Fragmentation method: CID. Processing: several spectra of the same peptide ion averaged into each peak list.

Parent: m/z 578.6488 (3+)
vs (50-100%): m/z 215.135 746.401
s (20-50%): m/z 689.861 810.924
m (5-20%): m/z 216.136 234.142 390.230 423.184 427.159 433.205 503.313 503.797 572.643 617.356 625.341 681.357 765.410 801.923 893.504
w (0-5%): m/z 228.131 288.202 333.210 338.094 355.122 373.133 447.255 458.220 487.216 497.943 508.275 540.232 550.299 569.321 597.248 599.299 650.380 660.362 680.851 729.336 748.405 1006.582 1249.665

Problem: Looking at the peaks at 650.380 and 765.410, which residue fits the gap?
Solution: Peak-to-peak difference 115.030; matches aspartate (D), residue mass 115.027.

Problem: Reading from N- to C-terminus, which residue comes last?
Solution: Lysine, symbol K.

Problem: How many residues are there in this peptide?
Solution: Peptide length = 15 residues.

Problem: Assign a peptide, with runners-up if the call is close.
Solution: LEIENELKDFLGVSK
Posterior probability: 99%

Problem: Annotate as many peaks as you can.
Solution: 215.135 -> a2 | 216.136 -> y2-H2O | 234.142 -> y2 | 333.210 -> y3 | 355.122 -> int. ENE-H2O | 373.133 -> int. ENE | 390.230 -> y4 | 433.205 -> int. DFLG | 447.255 -> y8++ | 497.943 -> y13+++ | 503.313 -> y5 | 503.797 -> y9++ | 572.643 -> parent-H2O+++ | 599.299 -> b5 | 625.341 -> y11++ | 650.380 -> y6 | 680.851 -> y12-H2O++ | 681.357 -> y12-NH3++ | 689.861 -> y12++ | 746.401 -> y13++ | 765.410 -> y7 | 801.923 -> y14-H2O++ | 810.924 -> y14++ | 893.504 -> y8 | 1006.582 -> y9 | 1249.665 -> y11